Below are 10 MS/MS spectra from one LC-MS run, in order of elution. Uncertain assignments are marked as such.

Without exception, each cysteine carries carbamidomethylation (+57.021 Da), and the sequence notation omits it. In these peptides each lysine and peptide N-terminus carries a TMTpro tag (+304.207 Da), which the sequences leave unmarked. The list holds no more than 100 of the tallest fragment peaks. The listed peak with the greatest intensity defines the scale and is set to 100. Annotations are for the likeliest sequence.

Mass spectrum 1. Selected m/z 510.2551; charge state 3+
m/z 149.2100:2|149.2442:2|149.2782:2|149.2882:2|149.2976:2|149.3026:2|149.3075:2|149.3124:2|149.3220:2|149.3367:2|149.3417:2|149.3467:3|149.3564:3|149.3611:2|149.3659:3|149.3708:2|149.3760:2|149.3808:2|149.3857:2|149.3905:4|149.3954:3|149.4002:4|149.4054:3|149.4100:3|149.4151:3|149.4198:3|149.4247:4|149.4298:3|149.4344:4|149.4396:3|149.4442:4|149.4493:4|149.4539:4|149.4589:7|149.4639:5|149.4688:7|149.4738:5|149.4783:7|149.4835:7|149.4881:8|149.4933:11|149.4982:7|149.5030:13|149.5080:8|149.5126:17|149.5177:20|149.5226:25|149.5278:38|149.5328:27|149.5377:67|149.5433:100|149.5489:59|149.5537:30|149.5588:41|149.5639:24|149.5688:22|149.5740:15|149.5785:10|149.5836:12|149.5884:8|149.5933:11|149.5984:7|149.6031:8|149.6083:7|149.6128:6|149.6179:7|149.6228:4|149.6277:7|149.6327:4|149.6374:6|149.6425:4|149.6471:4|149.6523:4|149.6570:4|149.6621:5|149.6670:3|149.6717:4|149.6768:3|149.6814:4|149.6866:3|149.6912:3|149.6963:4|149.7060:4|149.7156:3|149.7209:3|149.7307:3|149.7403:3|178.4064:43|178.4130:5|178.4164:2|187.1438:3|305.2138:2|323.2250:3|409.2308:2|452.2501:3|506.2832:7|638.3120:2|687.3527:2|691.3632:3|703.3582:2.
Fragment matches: nothing assigned
Leading candidate: no confident match
Measured neutral mass: 1527.743 Da

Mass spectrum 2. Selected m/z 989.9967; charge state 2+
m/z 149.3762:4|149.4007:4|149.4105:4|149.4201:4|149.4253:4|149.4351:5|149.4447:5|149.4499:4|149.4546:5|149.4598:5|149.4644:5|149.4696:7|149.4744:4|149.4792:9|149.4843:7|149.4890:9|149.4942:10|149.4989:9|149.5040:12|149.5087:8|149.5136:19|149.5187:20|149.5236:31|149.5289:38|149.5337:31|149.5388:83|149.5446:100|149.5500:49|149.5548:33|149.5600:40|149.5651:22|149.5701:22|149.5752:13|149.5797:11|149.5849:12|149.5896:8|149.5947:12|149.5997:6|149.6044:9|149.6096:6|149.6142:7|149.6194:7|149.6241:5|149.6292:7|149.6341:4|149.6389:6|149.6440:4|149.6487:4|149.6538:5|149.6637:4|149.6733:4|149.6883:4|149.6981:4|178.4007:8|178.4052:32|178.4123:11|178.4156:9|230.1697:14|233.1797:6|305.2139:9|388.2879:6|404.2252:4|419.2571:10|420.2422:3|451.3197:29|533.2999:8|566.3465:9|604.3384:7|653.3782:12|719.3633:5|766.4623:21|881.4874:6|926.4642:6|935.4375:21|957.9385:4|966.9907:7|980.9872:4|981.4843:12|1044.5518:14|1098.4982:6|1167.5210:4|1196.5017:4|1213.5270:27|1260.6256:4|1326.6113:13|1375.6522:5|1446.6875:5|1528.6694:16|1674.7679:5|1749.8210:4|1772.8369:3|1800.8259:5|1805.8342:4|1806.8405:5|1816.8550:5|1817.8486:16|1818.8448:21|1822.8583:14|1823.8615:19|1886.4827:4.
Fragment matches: 451.3197 y(1); 1213.5270 b(8); 935.4375 b(6); 766.4623 y(4); 1528.6694 b(11); 1044.5518 y(6); 1326.6113 b(9); 653.3782 y(3); 981.4843 parent-NH3++; 419.2571 b(1); 305.2139 intact tag; 566.3465 y(2); 533.2999 b(2); 604.3384 b(3); 1098.4982 b(7); 881.4874 y(5); 1446.6875 y(10); 719.3633 b(4); 1375.6522 y(9); 980.9872 parent-H2O++; 1196.5017 b(8)-NH3; 1260.6256 y(8)
Leading candidate: NNAS[Formyl]TDYDLSDK
Conf.: 0.90
Calculated monoisotopic mass: 1977.9777 Da
Precursor error: +0.6 ppm
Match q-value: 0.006
Measured neutral mass: 1977.979 Da

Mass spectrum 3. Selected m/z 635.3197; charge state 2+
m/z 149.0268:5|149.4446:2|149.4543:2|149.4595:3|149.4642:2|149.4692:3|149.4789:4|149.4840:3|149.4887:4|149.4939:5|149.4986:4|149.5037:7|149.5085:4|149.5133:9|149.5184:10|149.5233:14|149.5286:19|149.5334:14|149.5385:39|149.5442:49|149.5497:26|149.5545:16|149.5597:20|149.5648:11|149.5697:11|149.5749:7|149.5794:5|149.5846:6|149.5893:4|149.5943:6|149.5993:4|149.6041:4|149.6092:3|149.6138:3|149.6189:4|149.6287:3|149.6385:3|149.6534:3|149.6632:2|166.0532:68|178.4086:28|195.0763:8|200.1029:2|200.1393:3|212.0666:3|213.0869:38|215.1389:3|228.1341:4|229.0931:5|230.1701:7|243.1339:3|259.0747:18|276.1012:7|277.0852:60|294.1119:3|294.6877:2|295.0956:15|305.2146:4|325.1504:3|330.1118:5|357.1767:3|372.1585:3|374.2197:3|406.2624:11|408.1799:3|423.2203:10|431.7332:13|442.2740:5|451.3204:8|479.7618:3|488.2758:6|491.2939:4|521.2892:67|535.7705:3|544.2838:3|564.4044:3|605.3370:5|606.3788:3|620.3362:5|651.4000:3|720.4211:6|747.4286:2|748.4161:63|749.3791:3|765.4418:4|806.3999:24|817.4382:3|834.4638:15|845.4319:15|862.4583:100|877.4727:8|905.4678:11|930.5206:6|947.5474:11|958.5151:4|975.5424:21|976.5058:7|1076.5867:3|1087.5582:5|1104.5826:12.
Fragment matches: 862.4583 b(5); 166.0532 y(1); 521.2892 b(2); 748.4161 b(4); 277.0852 y(2)-H2O; 975.5424 b(6); 845.4319 b(5)-NH3; 295.0956 y(2); 834.4638 a(5); 1104.5826 b(7); 406.2624 b(1); 947.5474 a(6); 720.4211 a(4); 1087.5582 b(7)-NH3; 305.2146 intact tag; 958.5151 b(6)-NH3; 408.1799 y(3); 606.3788 a(3); 1076.5867 a(7); 357.1767 int. NLE
Leading candidate: TDLNNLEM[Oxidation]
Conf.: 0.99
Calculated monoisotopic mass: 1268.6243 Da
Precursor error: +0.4 ppm
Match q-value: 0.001
Measured neutral mass: 1268.625 Da
Termini: one end was not made by the enzyme

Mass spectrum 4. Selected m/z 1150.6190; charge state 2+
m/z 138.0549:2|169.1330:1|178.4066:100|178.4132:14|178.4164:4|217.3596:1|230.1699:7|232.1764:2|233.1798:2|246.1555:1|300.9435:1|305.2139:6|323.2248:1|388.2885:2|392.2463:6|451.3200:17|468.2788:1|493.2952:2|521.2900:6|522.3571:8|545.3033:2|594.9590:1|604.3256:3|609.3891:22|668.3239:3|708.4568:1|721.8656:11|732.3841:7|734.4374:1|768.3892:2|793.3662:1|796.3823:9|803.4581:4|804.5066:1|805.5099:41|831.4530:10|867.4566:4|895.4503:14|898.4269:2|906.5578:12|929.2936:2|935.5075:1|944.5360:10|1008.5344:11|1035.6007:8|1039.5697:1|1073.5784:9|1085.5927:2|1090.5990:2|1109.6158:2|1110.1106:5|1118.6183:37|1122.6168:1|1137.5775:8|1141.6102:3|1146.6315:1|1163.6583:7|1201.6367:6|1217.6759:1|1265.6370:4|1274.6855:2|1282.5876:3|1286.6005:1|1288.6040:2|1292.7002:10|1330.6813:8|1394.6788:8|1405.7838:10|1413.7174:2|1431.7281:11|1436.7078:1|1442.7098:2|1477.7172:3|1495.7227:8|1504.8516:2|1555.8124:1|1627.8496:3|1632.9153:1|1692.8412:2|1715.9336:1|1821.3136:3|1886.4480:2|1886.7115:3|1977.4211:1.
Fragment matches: 805.5099 y(5); 1118.6183 parent-CH4SO++; 609.3891 y(3); 451.3200 y(1); 895.4503 b(5); 906.5578 y(6); 1008.5344 b(6); 1431.7281 b(10)-CH4SO; 831.4530 b(5)-CH4SO; 944.5360 b(6)-CH4SO; 1405.7838 y(10); 1292.7002 y(9); 796.3823 b(4); 1073.5784 b(7)-CH4SO; 522.3571 y(2); 1137.5775 b(7); 1495.7227 b(10); 1394.6788 b(9); 1035.6007 y(7); 1330.6813 b(9)-CH4SO; 1163.6583 y(8); 732.3841 b(4)-CH4SO; 1201.6367 b(8)-CH4SO; 521.2900 b(2); 305.2139 intact tag; 392.2463 b(1); 1265.6370 b(8); 867.4566 a(5); 668.3239 b(3); 1477.7172 b(10)-H2O; 1141.6102 parent-H2O++; 1627.8496 b(12)-CH4SO; 604.3256 b(3)-CH4SO; 493.2952 a(2); 1504.8516 y(11); 1274.6855 y(9)-H2O; 768.3892 a(4); 1632.9153 y(12); 708.4568 y(4); 1146.6315 y(8)-NH3
Leading candidate: SEM[Oxidation]QVIEQETPVSAK
Conf.: 0.99
Calculated monoisotopic mass: 2299.2227 Da
Precursor error: +0.3 ppm
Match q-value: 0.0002
Measured neutral mass: 2299.223 Da
Termini: one end was not made by the enzyme

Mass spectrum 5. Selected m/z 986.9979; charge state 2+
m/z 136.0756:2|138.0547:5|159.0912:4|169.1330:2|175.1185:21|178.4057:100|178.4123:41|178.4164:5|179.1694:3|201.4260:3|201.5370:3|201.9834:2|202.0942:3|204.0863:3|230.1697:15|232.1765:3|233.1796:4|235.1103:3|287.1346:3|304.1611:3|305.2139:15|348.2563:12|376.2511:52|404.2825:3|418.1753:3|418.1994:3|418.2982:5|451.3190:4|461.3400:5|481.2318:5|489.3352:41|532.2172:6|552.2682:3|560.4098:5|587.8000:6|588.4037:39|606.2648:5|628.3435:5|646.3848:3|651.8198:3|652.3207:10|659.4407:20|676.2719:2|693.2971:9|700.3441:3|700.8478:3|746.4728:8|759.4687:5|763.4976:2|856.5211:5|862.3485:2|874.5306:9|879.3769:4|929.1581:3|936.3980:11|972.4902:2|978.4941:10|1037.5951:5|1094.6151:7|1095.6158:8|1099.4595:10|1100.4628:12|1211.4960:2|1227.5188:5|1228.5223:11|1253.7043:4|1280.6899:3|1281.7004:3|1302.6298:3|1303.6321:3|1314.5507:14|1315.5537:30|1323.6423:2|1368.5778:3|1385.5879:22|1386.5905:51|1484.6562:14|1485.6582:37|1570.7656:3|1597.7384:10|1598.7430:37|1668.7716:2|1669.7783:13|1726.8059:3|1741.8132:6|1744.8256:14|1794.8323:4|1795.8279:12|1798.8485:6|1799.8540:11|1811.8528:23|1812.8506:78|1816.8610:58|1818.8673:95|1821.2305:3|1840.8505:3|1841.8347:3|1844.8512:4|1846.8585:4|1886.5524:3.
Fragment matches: 376.2511 b(1); 489.3352 b(2); 588.4037 b(3); 1385.5879 y(12); 175.1185 y(1); 659.4407 b(4); 305.2139 intact tag; 1484.6562 y(13); 1314.5507 y(11); 348.2563 a(1); 1100.4628 y(9) isotope; 936.3980 y(8); 1099.4595 y(9); 1597.7384 y(14); 693.2971 y(6); 874.5306 b(6); 1095.6158 b(8) isotope; 746.4728 b(5); 1094.6151 b(8); 532.2172 y(4)-NH3; 1037.5951 b(7); 1227.5188 y(10); 461.3400 a(2); 606.2648 y(5); 856.5211 b(6)-H2O; 560.4098 a(3); 879.3769 y(7); 159.0912 imm. W; 418.1753 y(3)-NH3; 1281.7004 b(9) isotope; 287.1346 y(2)-NH3; 1280.6899 b(9); 304.1611 y(2); 136.0756 imm. Y; 676.2719 y(6)-NH3; 862.3485 y(7)-NH3
Leading candidate: ALVASQYGWSGNMER
Conf.: 0.99
Calculated monoisotopic mass: 1971.9797 Da
Precursor error: +0.8 ppm
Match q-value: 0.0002
Measured neutral mass: 1971.981 Da
Termini: one end was not made by the enzyme

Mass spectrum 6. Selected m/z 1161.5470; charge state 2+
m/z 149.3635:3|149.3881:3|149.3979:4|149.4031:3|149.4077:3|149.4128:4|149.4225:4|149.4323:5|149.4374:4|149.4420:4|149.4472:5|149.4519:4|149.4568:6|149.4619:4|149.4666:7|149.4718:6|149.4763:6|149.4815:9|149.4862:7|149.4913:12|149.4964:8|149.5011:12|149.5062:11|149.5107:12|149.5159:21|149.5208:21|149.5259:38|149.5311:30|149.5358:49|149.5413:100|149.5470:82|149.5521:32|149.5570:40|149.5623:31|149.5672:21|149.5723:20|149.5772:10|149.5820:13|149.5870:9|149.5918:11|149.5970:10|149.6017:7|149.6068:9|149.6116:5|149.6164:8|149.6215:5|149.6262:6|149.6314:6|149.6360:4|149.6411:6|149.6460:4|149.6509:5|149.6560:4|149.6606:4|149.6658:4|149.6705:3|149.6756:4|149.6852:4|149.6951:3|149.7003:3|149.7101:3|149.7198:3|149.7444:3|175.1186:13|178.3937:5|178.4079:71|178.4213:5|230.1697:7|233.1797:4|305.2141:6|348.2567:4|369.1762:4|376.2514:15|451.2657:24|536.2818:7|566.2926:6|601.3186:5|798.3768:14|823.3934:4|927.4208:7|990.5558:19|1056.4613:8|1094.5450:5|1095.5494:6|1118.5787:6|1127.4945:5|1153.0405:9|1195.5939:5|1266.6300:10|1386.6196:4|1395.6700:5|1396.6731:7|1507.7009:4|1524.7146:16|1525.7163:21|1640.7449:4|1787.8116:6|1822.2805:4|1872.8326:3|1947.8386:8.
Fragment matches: 451.2657 y(3); 1525.7163 y(13) isotope; 1524.7146 y(13); 376.2514 b(1); 798.3768 b(4); 175.1186 y(1); 1266.6300 y(11); 1153.0405 parent-NH3++; 1056.4613 b(6); 536.2818 b(2); 1396.6731 y(12) isotope; 927.4208 b(5); 566.2926 y(4); 305.2141 intact tag; 1095.5494 y(9) isotope; 1094.5450 y(9); 1395.6700 y(12); 1195.5939 y(10); 1127.4945 b(7); 1507.7009 y(13)-NH3; 823.3934 y(6); 348.2567 a(1); 1386.6196 b(10)
Leading candidate: ACFDEEATGTIQEDYLR
Conf.: 0.90
Calculated monoisotopic mass: 2321.0806 Da
Precursor error: -0.5 ppm
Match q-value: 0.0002
Measured neutral mass: 2321.079 Da
Termini: one end was not made by the enzyme

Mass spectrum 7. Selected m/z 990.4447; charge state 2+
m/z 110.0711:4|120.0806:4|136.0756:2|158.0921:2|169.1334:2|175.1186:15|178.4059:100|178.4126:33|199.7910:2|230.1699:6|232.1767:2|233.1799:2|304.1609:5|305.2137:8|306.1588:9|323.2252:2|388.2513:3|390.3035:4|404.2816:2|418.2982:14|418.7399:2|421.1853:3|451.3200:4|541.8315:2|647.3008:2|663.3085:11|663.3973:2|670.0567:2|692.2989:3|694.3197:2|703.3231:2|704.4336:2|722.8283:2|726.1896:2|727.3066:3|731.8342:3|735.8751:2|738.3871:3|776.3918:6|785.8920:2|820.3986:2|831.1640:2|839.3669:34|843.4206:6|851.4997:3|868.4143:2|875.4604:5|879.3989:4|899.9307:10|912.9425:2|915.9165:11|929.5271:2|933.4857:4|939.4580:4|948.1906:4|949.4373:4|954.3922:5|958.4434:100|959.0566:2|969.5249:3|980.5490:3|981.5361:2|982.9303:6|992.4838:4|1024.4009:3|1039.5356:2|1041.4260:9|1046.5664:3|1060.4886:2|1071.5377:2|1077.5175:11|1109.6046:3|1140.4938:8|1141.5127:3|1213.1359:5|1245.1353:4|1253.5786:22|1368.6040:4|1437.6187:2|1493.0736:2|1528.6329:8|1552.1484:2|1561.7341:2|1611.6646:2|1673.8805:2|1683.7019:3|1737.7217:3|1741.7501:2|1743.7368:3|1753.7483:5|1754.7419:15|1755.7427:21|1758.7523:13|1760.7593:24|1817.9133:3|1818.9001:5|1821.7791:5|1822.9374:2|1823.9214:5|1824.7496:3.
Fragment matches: 958.4434 parent-CH4SO++; 839.3669 y(7); 1253.5786 y(11); 175.1186 y(1); 663.3085 b(3)-CH4SO; 1077.5175 b(7)-CH4SO; 1041.4260 y(9); 305.2137 intact tag; 1528.6329 y(13); 1140.4938 y(10); 776.3918 b(4)-CH4SO; 304.1609 y(2); 875.4604 b(5)-CH4SO; 954.3922 y(8); 1368.6040 y(12); 120.0806 imm. F; 939.4580 b(5); 692.2989 y(6); 727.3066 b(3); 1024.4009 y(9)-NH3; 1141.5127 b(7); 158.0921 y(1)-NH3
Leading candidate: M[Oxidation]CDLVSDFD[Dehydrated]GFSER
Conf.: 0.55
Could also be: M[Oxidation]CDLVSDFDGFS[Dehydrated]ER (0.30)
The site of the modification is ambiguous.
Measured neutral mass: 1978.875 Da

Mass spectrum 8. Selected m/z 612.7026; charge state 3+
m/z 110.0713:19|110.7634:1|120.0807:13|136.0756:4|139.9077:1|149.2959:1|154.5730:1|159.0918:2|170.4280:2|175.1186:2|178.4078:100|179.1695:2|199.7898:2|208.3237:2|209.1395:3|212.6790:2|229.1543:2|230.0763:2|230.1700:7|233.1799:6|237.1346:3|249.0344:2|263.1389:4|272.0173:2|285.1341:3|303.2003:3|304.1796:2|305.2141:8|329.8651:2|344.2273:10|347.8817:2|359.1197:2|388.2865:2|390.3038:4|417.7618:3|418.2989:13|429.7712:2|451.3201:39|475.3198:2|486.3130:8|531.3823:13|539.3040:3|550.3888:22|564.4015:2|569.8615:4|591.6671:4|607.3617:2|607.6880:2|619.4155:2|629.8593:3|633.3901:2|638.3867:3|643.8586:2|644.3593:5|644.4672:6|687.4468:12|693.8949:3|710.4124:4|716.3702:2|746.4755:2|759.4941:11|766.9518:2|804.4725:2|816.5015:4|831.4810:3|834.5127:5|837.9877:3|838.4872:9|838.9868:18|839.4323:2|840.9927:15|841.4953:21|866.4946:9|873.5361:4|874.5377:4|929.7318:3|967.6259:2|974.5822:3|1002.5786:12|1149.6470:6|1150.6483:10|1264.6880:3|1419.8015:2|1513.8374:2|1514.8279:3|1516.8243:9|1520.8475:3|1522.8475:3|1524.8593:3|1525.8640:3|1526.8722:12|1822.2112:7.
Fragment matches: 451.3201 y(1); 550.3888 y(2); 110.0713 imm. H; 418.2989 b(1); 120.0807 imm. F; 531.3823 b(2); 1002.5786 b(6); 687.4468 y(3); 759.4941 b(4); 344.2273 y(3)++; 305.2141 intact tag; 1149.6470 b(7); 644.4672 b(3); 644.3593 y(8)-H2O++; 834.5127 y(4); 874.5377 b(5) isotope; 873.5361 b(5); 816.5015 y(4)-H2O; 390.3038 a(1); 417.7618 y(4)++; 539.3040 y(6)++; 974.5822 a(6); 359.1197 int. DNE; 643.8586 b(8)++
Leading candidate: ILLDNEFHVK
Conf.: 0.99
Calculated monoisotopic mass: 1835.0802 Da
Precursor error: +3.1 ppm
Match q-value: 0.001
Measured neutral mass: 1835.086 Da
Termini: one end was not made by the enzyme

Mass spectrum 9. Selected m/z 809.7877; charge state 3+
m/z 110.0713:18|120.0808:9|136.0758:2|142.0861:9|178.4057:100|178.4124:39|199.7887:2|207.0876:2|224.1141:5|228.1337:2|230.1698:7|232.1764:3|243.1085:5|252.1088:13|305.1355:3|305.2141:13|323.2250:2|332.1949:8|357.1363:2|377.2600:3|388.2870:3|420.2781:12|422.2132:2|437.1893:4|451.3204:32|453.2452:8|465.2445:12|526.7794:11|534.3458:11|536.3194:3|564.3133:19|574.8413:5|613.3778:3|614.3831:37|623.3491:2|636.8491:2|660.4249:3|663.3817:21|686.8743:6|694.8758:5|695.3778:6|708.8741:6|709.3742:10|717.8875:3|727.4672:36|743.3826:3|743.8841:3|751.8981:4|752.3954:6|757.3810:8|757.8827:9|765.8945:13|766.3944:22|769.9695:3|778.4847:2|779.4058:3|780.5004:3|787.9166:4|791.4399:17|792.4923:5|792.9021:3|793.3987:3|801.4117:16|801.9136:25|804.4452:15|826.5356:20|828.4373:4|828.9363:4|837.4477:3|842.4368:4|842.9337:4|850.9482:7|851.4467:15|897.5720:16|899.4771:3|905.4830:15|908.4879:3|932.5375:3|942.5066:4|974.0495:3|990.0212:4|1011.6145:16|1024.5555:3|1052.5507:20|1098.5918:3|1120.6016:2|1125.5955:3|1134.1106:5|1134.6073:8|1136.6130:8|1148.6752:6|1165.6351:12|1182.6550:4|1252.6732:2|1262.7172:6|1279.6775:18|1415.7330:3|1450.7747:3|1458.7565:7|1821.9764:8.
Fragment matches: 614.3831 y(2); 727.4672 y(3); 451.3204 y(1); 801.9136 b(11)++ isotope; 766.3944 b(10)++ isotope; 663.3817 b(3); 826.5356 y(4); 1052.5507 b(6); 564.3133 b(2); 1279.6775 b(8); 110.0713 imm. H; 791.4399 b(4); 801.4117 b(11)++; 1011.6145 y(6); 897.5720 y(5); 905.4830 b(5); 765.8945 b(10)++; 305.2141 intact tag; 252.1088 int. NH; 1165.6351 b(7); 465.2445 b(1); 709.3742 b(9)++ isotope; 757.8827 b(10)-NH3++ isotope; 120.0808 imm. F; 757.3810 b(10)-NH3++; 850.9482 b(12)++; 1262.7172 y(8); 708.8741 b(9)++; 1148.6752 y(7); 224.1141 int. NH-CO; 243.1085 int. QN; 574.8413 y(7)++; 842.9337 b(12)-NH3++ isotope; 842.4368 b(12)-NH3++; 437.1893 int. NHNA; 1024.5555 a(6); 793.3987 b(11)-NH3++ isotope; 536.3194 a(2); 792.9021 b(11)-NH3++; 228.1337 int. VQ; 422.2132 int. HNAV; 136.0758 imm. Y; 623.3491 y(8)-NH3++
Leading candidate: CVVQNFINHNAVLYK
Conf.: 0.99
Calculated monoisotopic mass: 2426.3390 Da
Precursor error: +0.9 ppm
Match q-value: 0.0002
Measured neutral mass: 2426.341 Da
Termini: one end was not made by the enzyme

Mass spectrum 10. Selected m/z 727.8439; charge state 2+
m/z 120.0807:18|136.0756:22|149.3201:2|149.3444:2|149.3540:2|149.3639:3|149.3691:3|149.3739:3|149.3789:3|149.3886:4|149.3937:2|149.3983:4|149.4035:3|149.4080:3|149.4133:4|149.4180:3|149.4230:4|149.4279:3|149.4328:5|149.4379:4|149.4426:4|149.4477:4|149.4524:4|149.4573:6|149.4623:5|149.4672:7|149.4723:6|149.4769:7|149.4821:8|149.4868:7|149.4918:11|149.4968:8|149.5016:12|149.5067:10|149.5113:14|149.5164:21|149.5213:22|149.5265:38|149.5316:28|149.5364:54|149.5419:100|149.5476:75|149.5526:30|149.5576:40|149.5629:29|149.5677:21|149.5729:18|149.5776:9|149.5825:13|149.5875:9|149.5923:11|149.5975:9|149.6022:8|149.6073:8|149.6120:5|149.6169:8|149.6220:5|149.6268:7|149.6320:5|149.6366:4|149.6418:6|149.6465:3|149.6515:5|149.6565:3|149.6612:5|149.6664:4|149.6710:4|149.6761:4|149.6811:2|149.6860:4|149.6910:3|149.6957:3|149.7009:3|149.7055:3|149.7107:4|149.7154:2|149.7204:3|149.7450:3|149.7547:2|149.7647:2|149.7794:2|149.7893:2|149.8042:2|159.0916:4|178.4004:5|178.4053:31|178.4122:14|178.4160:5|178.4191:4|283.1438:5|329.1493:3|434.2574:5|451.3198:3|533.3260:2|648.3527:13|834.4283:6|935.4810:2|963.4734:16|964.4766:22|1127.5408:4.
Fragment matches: 136.0756 imm. Y; 120.0807 imm. F; 963.4734 b(5); 648.3527 b(3); 834.4283 b(4); 434.2574 b(1); 159.0916 imm. W; 329.1493 y(2); 533.3260 b(2); 935.4810 a(5)
Leading candidate: EVDWEYFY
Conf.: 0.55
Measured neutral mass: 1453.673 Da

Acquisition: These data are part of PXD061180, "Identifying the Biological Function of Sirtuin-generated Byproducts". The sample was obtained from Homo sapiens. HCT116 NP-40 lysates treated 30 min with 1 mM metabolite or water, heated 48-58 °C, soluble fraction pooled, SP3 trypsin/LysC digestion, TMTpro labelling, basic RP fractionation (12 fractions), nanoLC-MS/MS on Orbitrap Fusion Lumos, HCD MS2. Experimental condition: strain: HCT116; material: cell lysate; extract: soluble fraction after 48-58 °C heat gradient; multiplexed treatments: water control, O-acetyl-ADP-ribose, ADP-ribose, nicotinamide, NAD, AMP (1 mM each). The enzyme used for digestion was trypsin. Measured on Orbitrap Fusion Lumos (HCD).